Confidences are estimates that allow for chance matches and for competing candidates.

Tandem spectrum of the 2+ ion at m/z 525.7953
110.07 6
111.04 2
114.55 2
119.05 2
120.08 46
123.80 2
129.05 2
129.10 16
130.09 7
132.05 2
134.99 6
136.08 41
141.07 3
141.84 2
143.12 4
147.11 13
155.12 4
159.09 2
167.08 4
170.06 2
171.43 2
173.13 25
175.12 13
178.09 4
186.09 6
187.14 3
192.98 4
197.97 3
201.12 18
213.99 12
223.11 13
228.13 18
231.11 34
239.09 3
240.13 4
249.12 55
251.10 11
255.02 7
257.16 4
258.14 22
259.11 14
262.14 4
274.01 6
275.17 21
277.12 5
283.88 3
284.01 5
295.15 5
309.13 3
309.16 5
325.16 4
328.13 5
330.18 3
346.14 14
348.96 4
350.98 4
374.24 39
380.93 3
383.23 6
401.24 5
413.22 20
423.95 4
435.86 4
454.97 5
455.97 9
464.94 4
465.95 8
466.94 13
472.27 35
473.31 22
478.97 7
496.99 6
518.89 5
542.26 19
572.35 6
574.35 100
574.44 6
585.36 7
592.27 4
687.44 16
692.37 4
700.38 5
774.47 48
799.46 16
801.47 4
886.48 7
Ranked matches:
  EFSITVVQK	confident, 99%
Mods: none
Elemental formula: C48H79N11O15
Intensity explained: 50%
Neutral mass: 1049.576 Da
Residues whose order the peaks leave open: E1-F2, T5-V6
Identified fragments: 120.08 imm(F), 129.10 y_1-H2O, 130.09 y_1-NH3, 147.11 y_1, 173.13 SI-CO internal, 201.12 SI internal, 228.13 VQ internal, 249.12 a_2, 257.16 y_2-H2O, 258.14 y_2-NH3, 259.11 b_2-H2O, 275.17 y_2, 277.12 b_2, 346.14 b_3-H2O, 374.24 y_3, 401.24 SITV internal, 574.35 y_5, 687.44 y_6, 774.47 y_7

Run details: Material from Homo sapiens was analysed. The peptides come from proteins digested with trypsin. Note that fragmentation was by HCD.